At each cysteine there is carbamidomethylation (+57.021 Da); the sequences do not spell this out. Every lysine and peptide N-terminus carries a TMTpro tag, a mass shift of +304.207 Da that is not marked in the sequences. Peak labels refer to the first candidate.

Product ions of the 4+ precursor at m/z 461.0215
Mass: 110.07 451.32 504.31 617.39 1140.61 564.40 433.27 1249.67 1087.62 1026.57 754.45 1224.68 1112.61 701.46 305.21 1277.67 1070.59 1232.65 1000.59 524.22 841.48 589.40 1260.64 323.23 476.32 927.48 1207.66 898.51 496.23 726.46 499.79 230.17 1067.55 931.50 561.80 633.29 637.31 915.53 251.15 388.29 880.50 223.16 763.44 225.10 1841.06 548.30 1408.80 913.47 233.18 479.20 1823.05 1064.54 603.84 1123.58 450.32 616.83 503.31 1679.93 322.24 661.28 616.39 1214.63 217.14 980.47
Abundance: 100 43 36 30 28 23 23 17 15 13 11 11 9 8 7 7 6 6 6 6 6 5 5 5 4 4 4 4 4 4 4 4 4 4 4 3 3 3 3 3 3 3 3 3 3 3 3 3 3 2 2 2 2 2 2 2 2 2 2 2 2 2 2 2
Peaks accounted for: 110.07 [imm(H)]; 223.16 [int LH-CO]; 225.10 [int HS]; 251.15 [int LH]; 305.21 [cleaved tag]; 433.27 [b1]; 451.32 [y1]; 476.32 [a2]; 504.31 [b2]; 561.80 [b8-H2O²⁺]; 564.40 [y2]; 589.40 [a3]; 603.84 [y8-H2O²⁺]; 617.39 [b3]; 701.46 [y3]; 726.46 [a4]; 754.45 [b4]; 841.48 [b5]; 880.50 [b6-H2O]; 898.51 [b6]; 1000.59 [y6]; 1026.57 [b7]; 1070.59 [y7-NH3]; 1087.62 [y7]; 1112.61 [a8]; 1123.58 [b8-NH3]; 1140.61 [b8]; 1207.66 [y8-NH3]; 1224.68 [y8]; 1249.67 [a9]; 1260.64 [b9-NH3]; 1277.67 [b9]; 1408.80 [y10]; 1841.06 [prec]
Best hit: QALHSGQNHLK (99%)
PTMs: only the fixed ones | Precursor error: +0.2 ppm | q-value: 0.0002 | Protein's organism: Rattus norvegicus

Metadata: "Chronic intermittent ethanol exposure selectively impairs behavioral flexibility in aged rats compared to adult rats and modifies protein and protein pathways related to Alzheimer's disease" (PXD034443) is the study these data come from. Organism: Rattus norvegicus. Recorded for this sample: material: hippocampus; time: young adult (8 weeks old at start); tmt mix: ethanol gavage and water gavage rats; fraction: 8. Proteolytic enzyme: trypsin. The peptides were measured on Q Exactive HF.